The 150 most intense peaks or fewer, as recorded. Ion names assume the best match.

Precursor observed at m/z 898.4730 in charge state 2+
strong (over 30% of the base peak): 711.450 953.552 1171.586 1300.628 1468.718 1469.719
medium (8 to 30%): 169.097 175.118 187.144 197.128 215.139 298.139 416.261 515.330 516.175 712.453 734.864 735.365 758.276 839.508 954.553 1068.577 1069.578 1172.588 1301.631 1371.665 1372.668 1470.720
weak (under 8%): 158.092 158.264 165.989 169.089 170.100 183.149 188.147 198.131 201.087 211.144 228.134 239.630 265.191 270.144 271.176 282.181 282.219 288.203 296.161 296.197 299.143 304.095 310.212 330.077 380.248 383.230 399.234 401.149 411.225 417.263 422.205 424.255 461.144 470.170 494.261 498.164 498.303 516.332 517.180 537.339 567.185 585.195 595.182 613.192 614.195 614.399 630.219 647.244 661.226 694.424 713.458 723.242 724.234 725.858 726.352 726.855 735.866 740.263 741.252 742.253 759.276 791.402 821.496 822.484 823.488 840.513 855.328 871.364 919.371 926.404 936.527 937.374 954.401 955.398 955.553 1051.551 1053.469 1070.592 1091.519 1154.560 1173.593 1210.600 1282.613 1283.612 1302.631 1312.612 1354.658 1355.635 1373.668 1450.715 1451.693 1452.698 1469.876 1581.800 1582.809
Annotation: y1-NH3 at 158.092 | internal PA at 169.097 | internal PA+i at 170.100 | y1 at 175.118 | internal LP-CO at 183.149 | a2 at 187.144 | a2+i at 188.147 | b2-H2O at 197.128 | b2-H2O+i at 198.131 | internal AE at 201.087 | internal LP at 211.144 | b2 at 215.139 | internal VQ at 228.134 | y2-NH3 at 271.176 | internal LPA at 282.181 | y2 at 288.203 | internal PVV at 296.197 | internal PAE at 298.139 | internal PAE+i at 299.143 | internal AEC at 304.095 | b3-H2O at 310.212 | internal TLPA at 383.230 | y3-NH3 at 399.234 | internal PAEC at 401.149 | internal LPAE at 411.225 | y3 at 416.261 | y3+i at 417.263 | internal QPVV at 424.255 | internal CDNQ at 461.144 | y4-NH3 at 498.303 | y4 at 515.330 | internal PAECD at 516.175 | y4+i at 516.332 | internal PAECD+i at 517.180 | internal PVVQI at 537.339 | y5 at 614.399 | internal PAECDN at 630.219 | y6-NH3 at 694.424 | y6 at 711.450 | y6+i at 712.453 | y6+2i at 713.458 | y13-H2O²⁺ at 725.858 | y13²⁺ at 734.864 | y13²⁺+i at 735.365 | y13²⁺+2i at 735.866 | y14²⁺ at 791.402 | y7-NH3 at 822.484 | y7-NH3+i at 823.488 | y7 at 839.508 | y7+i at 840.513 | y8-NH3 at 936.527 | y8 at 953.552 | y8+i at 954.553 | y8+2i at 955.553 | y9-NH3 at 1051.551 | y9 at 1068.577 | y9+i at 1069.578 | y10-NH3 at 1154.560 | y10 at 1171.586 | y10+i at 1172.588 | y10+2i at 1173.593 | y11-H2O at 1282.613 | y11-NH3 at 1283.612 | y11 at 1300.628 | y11+i at 1301.631 | y11+2i at 1302.631 | y12 at 1371.665 | y12+i at 1372.668 | y12+2i at 1373.668 | y13-H2O at 1450.715 | y13-NH3 at 1451.693 | y13-NH3+i at 1452.698 | y13 at 1468.718 | y13+i at 1469.719 | y13+2i at 1470.720 | y14 at 1581.800 | y14+i at 1582.809
Leading candidate: ITLPAECDNQPVVQIR (0.99)
Chemical formula: C77H130N22O25S
Theoretical neutral mass: 1794.9298 Da
Precursor mass error: +0.9 ppm
Matched intensity: 89%
Backbone bonds with an ion: 14 of 15
Organism: Flavobacterium johnsoniae
Observed mass: 1794.931 Da

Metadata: Species: Flavobacterium johnsoniae UW101. The study characterises the O-glycoproteome of the gliding Bacteroidota bacterium Flavobacterium johnsoniae, identifying glycosylation sites and the major glycan structure. Cells were fractionated into membrane (cell envelope), soluble and culture fluid fractions. Each fraction was separated by SDS-PAGE into 12 bands and analysed. Sample details: strain: UW101; extract: SDS-PAGE gel bands, trypsin digest. Proteolytic enzyme: trypsin. Spectra were acquired on Orbitrap Fusion Lumos.